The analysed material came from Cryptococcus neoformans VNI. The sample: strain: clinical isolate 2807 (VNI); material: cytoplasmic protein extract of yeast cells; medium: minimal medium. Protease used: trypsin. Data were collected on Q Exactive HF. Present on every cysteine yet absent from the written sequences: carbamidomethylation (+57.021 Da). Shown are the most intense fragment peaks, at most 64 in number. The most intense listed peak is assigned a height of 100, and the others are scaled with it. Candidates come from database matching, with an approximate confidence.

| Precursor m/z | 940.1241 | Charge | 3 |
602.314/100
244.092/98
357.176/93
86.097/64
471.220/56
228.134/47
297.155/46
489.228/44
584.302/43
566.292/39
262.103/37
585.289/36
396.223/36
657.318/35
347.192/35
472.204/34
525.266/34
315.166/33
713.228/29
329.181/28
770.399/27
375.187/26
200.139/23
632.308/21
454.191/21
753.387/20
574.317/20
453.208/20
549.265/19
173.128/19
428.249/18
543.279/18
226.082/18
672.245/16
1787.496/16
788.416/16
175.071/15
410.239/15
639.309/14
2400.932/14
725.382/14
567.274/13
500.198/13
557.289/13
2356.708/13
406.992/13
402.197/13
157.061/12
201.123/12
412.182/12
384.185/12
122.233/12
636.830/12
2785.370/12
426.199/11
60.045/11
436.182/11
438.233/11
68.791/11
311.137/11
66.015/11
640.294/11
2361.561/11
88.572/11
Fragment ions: 632.308 -> y5, 557.289 -> y9^2, 175.071 -> b2 +SS, 262.103 -> b3 +S, 375.187 -> b4 +I, 489.228 -> b5 +N, 602.314 -> b6 +I, 788.416 -> b8 +SV, 157.061 -> b2-18, 244.092 -> b3-18, 357.176 -> b4-18, 471.220 -> b5-18, 472.204 -> b5-17, 584.302 -> b6-18, 585.289 -> b6-17, 770.399 -> b8-18, 60.045 -> a1, 347.192 -> a4, 574.317 -> a6, 173.128 -> int SI-28, 200.139 -> int IN-28, 201.123 -> int SI, 228.134 -> int IN, 297.155 -> int SIN-18, 315.166 -> int SIN, 402.197 -> int SSIN, 428.249 -> int SINI, 500.198 -> int PTGED, 86.097 -> imm. L/I
Peptide: SSSINISVPTGEDGDFVERPVPEQMK, 90%
Theoretical neutral mass: 2817.3491 Da
Explained intensity: 63%
Bonds covered: 8 of 25
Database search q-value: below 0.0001
Protein: Adenylyl cyclase-associated protein (CNAG_05218, J9VJT0)
Taxon: Cryptococcus neoformans
Precursor neutral mass: 2817.350 Da
Order not fixed by the main ion series: S7-V8, P9-V17, E18-V21, P22-K26